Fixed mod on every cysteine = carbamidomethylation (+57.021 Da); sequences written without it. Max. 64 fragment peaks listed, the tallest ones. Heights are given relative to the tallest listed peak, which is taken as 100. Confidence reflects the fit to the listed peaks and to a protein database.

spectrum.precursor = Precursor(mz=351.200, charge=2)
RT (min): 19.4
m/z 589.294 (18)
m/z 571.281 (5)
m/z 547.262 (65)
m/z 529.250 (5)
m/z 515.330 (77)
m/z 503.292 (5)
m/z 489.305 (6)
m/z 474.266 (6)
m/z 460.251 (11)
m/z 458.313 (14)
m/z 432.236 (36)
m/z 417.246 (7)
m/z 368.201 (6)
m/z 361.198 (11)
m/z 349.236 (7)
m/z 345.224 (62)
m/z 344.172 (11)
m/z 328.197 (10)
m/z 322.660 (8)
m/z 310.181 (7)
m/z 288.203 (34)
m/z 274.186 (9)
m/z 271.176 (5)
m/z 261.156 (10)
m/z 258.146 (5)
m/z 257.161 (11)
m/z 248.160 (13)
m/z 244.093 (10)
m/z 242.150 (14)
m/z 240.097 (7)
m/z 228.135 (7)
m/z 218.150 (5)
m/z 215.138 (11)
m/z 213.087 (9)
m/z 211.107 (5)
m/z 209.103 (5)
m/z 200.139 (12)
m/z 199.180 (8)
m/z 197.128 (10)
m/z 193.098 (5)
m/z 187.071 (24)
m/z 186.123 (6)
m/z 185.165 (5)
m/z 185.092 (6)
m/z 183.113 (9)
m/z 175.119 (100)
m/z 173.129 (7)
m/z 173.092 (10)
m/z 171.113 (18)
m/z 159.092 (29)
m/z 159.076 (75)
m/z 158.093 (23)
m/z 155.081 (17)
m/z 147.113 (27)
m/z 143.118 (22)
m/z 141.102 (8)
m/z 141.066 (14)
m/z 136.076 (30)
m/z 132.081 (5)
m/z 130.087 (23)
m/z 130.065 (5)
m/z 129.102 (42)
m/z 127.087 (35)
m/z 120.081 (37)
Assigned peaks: 175.119: y1+; 274.186: y2+; 345.224: y3+; 458.313: y4+; 515.330: y5+; 187.071: b2+; 244.093: b3+; 158.093: y1-NH3+; 257.161: y2-NH3+; 328.197: y3-NH3+; 159.076: a2+; 242.150: AGL internal
Match: DAGLAVR
Assignment confidence: 0.99
Elemental formula: C29H52N10O10
Cleavages seen: 5 of 6
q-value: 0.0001
Protein's organism: Mus musculus
Precursor neutral mass: 700.385 Da

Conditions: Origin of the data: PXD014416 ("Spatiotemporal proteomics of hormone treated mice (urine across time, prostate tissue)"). Species: Mus musculus. The sample: material: prostate; treatment: untreated; time: 8 weeks. enzyme=trypsin. Fragment spectra were generated by HCD and measured on Q Exactive.